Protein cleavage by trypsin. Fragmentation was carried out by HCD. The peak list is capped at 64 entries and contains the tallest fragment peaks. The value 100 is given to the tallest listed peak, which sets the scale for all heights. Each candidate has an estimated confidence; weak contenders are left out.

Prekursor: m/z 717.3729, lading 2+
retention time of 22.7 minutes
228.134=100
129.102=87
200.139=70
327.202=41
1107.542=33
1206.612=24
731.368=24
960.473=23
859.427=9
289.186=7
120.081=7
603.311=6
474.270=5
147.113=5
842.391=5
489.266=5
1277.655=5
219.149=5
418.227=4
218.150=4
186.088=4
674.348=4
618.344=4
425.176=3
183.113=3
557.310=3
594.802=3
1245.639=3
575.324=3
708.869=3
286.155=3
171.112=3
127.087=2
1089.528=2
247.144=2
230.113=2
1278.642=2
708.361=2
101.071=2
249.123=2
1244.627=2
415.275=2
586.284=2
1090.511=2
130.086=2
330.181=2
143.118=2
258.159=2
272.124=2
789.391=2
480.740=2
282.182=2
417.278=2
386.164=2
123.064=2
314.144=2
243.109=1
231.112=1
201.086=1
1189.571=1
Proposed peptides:
#1 [Carbamidomethyl]-VAVFTQGANAEAAK, high
Elemental formula: C62H100N18O21
Matched intensity: 94%
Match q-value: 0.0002
Residues whose order the peaks leave open: none
Peaks accounted for: b2 at 228.134, a1 at 129.102, a2 at 200.139, b3 at 327.202, y11 at 1107.542, y12 at 1206.612, y8 at 731.368, y10 at 960.473, y9 at 859.427, y3 at 289.186, imm. F at 120.081, y6 at 603.311, b4 at 474.270, y1 at 147.113, y9-NH3 at 842.391, y5 at 489.266, y13 at 1277.655, int(VF-CO) at 219.149, y4 at 418.227, y2 at 218.150, int(QG) at 186.088, y7 at 674.348, b5-H2O at 557.310, y12-H2O++ at 594.802, b5 at 575.324, p-H2O++ iso1 at 708.869, int(AV) at 171.112, y11-H2O at 1089.528, int(VF) at 247.144, int(TQ) at 230.113, p-H2O++ at 708.361, imm. Q at 101.071, int(FT) at 249.123, y6-NH3 at 586.284, y11-NH3 at 1090.511, y1-NH3 at 130.086, int(AV-CO) at 143.118, int(AEA) at 272.124, y10++ at 480.740, int(ANAE) at 386.164, int(GANA) at 314.144, int(GAN) at 243.109, int(FT-H2O) at 231.112, int(AE) at 201.086